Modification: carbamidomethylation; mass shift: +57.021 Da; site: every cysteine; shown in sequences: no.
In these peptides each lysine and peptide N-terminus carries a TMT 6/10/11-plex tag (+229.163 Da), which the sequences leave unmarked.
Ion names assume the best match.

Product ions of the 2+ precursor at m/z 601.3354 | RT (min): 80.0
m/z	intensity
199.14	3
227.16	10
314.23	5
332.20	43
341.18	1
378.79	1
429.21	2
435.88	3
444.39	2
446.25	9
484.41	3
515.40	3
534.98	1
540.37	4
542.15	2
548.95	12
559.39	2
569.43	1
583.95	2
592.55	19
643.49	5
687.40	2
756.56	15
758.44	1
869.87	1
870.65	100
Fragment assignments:
- b6, 870.65
- y3, 332.20
- precursor-18^2, 592.55
- b5, 756.56
- y4, 446.25
- y3-18, 314.23
- b4, 643.49
- b3, 515.40
- b2, 444.39
Candidate: TLAQLNPES
Conf.: high, 99%
Mods: only the fixed ones; Elemental formula: C49[13C]4H89N12[15N]O18; Monoisotopic mass: 1200.6553 Da; Explained intensity: 79%; Cleavages seen: 5 of 8; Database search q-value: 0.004; Species: Homo sapiens; Measured neutral mass: 1200.656 Da

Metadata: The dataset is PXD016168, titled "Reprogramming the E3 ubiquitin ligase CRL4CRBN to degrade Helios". The analysed material came from Homo sapiens. Digestion: trypsin. Acquired on Orbitrap Fusion Lumos with CID. Fragment masses are of low resolution, good to about 0.5 m/z.